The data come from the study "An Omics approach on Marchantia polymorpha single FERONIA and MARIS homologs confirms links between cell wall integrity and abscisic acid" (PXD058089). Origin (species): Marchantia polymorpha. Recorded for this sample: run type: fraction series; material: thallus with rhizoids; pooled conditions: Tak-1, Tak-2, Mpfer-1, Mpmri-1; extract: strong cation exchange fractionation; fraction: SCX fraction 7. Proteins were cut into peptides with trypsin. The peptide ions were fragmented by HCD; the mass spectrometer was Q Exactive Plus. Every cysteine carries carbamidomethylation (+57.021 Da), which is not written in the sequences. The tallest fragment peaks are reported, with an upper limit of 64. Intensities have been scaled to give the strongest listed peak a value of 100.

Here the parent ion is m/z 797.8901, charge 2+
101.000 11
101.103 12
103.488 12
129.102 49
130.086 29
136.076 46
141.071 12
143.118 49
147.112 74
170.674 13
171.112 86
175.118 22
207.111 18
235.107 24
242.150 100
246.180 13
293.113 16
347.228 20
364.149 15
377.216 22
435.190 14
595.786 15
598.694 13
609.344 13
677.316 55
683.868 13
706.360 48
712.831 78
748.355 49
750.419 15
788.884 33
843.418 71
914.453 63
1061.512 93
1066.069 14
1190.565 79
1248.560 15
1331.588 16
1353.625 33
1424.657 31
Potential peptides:
- VAAYEFAHTEETVK [0.99]
Mods: none | Formula: C72H107N17O24 | Monoisotopic mass: 1593.7675 Da | Error: -1.2 ppm | Cleavages seen: 11 of 13 | Order not shown by the fragments: T9-E11
Ions assigned: [(242.150, "b3"), (1061.512, "y9"), (171.112, "b2"), (1190.565, "y10"), (712.831, "y12 2+"), (147.112, "y1"), (843.418, "y7"), (914.453, "y8"), (677.316, "y11 2+"), (748.355, "y13 2+"), (143.118, "a2"), (129.102, "y1-H2O"), (706.360, "y6"), (136.076, "imm(Y)"), (788.884, "precursor-H2O 2+"), (1353.625, "y11"), (1424.657, "y12"), (130.086, "y1-NH3"), (235.107, "int AY"), (347.228, "y3"), (207.111, "int AY-CO"), (293.113, "int YE"), (1331.588, "b12-H2O"), (1248.560, "b11"), (364.149, "int AYE"), (595.786, "y10 2+"), (246.180, "y2")]